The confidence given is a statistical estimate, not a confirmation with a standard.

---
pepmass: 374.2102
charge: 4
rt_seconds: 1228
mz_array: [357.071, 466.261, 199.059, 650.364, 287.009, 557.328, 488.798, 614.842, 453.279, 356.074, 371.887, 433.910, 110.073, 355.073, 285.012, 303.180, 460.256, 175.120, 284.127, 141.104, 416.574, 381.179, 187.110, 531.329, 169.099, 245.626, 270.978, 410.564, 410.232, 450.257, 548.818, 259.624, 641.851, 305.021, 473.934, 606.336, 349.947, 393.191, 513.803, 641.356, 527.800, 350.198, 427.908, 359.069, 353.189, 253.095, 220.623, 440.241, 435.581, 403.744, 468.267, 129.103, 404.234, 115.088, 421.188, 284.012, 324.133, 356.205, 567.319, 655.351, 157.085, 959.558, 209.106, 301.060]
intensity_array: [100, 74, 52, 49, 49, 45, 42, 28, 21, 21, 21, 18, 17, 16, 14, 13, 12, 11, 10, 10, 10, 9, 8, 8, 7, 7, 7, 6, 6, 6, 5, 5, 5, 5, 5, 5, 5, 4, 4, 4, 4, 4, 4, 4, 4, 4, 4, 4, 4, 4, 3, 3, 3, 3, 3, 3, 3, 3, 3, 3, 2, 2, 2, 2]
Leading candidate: PPADHAVRPLHGAR (near certain)
Chemical formula: C65H104N24O17 | Matched intensity: 54% | Protein match: Zinc finger CCCH domain-containing protein 3 (ZC3H3, Q8IXZ2) | Protein positions: 86-99 | Species: Homo sapiens | Order not shown by the fragments: R8-L10, G12-A13
What each peak is: 175.120 (y1 +R), 303.180 (y3 +GA), 440.241 (y4 +H), 220.623 (y4^2), 403.744 (y7^2 +RPL), 453.279 (y8^2 +V), 488.798 (y9^2 +A), 557.328 (y10^2 +H), 371.887 (y10^3), 614.842 (y11^2 +D), 410.232 (y11^3), 650.364 (y12^2 +A), 433.910 (y12^3), 466.261 (y13^3 +P), 349.947 (y13^4), 381.179 (b4), 259.624 (b5^2 +H), 527.800 (b10^2), 959.558 (y9-NH3), 548.818 (y10-NH3^2), 641.356 (y12-H2O^2), 641.851 (y12-NH3^2), 141.104 (internal-PA-CO), 169.099 (internal-PA), 209.106 (internal-HA), 253.095 (internal-DH), 284.127 (internal-PAD), 324.133 (internal-ADH), 421.188 (internal-PADH), 110.073 (Imm-H), 350.198 (y13^4 iso1), 410.564 (y11^3 iso1)

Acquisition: This sample is of Homo sapiens origin. Fragment ions were generated by HCD.